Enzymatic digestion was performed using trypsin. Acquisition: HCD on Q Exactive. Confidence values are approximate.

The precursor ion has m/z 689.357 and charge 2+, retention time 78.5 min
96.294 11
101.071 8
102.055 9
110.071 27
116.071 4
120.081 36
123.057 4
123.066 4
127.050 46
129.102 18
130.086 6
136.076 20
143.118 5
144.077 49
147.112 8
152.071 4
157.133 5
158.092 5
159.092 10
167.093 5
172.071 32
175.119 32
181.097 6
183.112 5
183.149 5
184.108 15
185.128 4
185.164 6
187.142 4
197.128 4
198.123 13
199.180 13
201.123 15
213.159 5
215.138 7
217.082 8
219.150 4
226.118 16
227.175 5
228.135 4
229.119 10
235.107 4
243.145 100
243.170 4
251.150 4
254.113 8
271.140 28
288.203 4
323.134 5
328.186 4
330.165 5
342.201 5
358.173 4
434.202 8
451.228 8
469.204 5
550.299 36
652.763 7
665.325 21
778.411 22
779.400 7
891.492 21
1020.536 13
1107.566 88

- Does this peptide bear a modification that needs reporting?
  Yes; carbamidomethylation on the N-terminus.

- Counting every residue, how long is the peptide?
  Its length is 11 residues.

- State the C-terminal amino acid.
  Arginine, written R.

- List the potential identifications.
  1. [+57.0215]-NVSELLDVFER	85%

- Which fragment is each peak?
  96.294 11 n/a
101.071 8 n/a
102.055 9 Imm-E
110.071 27 n/a
116.071 4 n/a
120.081 36 Imm-F
123.057 4 n/a
123.066 4 n/a
127.050 46 n/a
129.102 18 n/a
130.086 6 n/a
136.076 20 n/a
143.118 5 n/a
144.077 49 a1+
147.112 8 n/a
152.071 4 n/a
157.133 5 n/a
158.092 5 y1-NH3+
159.092 10 n/a
167.093 5 n/a
172.071 32 b1+
175.119 32 y1+
181.097 6 n/a
183.112 5 n/a
183.149 5 n/a
184.108 15 n/a
185.128 4 n/a
185.164 6 n/a
187.142 4 n/a
197.128 4 n/a
198.123 13 n/a
199.180 13 internal LL-CO
201.123 15 internal LD-CO
213.159 5 n/a
215.138 7 n/a
217.082 8 internal SE
219.150 4 n/a
226.118 16 n/a
227.175 5 internal LL
228.135 4 n/a
229.119 10 internal LD
235.107 4 n/a
243.145 100 a2+
243.170 4 n/a
251.150 4 n/a
254.113 8 b2-NH3+
271.140 28 b2+
288.203 4 n/a
323.134 5 n/a
328.186 4 internal LDV
330.165 5 internal SEL
342.201 5 internal LLD
358.173 4 b3+
434.202 8 y3-NH3+
451.228 8 y3+
469.204 5 b4-H2O+
550.299 36 y4+
652.763 7 n/a
665.325 21 y5+
778.411 22 y6+
779.400 7 n/a
891.492 21 y7+
1020.536 13 y8+
1107.566 88 y9+

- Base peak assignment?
  The ion a2+ accounts for m/z 243.145: the first 2 residues (NV), charge 1+, minus CO.